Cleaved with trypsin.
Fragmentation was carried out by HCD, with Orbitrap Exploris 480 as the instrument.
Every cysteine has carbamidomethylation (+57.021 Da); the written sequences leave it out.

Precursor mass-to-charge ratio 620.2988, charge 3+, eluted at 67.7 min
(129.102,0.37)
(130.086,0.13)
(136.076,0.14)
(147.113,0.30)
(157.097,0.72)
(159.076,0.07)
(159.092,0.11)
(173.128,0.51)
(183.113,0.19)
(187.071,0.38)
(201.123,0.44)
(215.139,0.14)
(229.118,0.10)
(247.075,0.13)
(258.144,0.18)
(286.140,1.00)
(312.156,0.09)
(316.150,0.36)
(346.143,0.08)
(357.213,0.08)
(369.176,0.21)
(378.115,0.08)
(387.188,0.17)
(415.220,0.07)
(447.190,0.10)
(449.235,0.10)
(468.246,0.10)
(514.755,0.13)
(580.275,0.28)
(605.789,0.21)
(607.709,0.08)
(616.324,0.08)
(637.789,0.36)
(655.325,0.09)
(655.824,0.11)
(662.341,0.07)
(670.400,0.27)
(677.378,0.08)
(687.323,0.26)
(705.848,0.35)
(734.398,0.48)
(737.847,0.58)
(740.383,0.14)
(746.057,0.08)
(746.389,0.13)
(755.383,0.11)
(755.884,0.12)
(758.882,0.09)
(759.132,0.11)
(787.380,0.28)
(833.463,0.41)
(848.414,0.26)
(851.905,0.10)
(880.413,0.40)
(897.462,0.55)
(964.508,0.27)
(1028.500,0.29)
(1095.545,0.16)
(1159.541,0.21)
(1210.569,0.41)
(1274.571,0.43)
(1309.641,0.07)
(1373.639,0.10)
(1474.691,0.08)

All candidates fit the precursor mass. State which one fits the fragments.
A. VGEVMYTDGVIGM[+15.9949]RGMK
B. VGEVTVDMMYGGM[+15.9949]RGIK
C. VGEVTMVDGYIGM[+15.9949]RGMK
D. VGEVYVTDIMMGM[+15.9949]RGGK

Pick B, VGEVTVDMMYGGM[+15.9949]RGIK. Totals of matched b and y ions: 9 for A, 20 for B, 12 for C and 8 for D.

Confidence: 0.99
What each peak is: 147.113 y1, 677.378 y6, 734.398 y7, 897.462 y8, 449.235 y8(2+), 1028.500 y9, 514.755 y9(2+), 1159.541 y10, 580.275 y10(2+), 1274.571 y11, 637.789 y11(2+), 1373.639 y12, 687.323 y12(2+), 1474.691 y13, 737.847 y13(2+), 787.380 y14(2+), 851.905 y15(2+), 880.413 y16(2+), 157.097 b2, 286.140 b3, 130.086 y1-NH3, 670.400 y7-CH4SO, 833.463 y8-CH4SO, 964.508 y9-CH4SO, 1095.545 y10-CH4SO, 1210.569 y11-CH4SO, 605.789 y11-CH4SO(2+), 1309.641 y12-CH4SO, 655.325 y12-CH4SO(2+), 705.848 y13-CH4SO(2+), 755.383 y14-CH4SO(2+), 848.414 y16-CH4SO(2+), 468.246 b5-H2O, 129.102 a2, 258.144 a3, 159.076 GE-CO internal, 173.128 VT-CO internal, 183.113 VT-H2O internal, 187.071 GE internal, 201.123 VT internal, 229.118 EV internal, 247.075 DM internal, 316.150 TVD internal, 346.143 VDM internal, 378.115 DMM internal, 387.188 GEVT internal, 415.220 VTVD internal, 447.190 TVDM internal, 136.076 immonium Y, 655.824 y12-CH4SO(2+) M+1, 755.884 y14-CH4SO(2+) M+1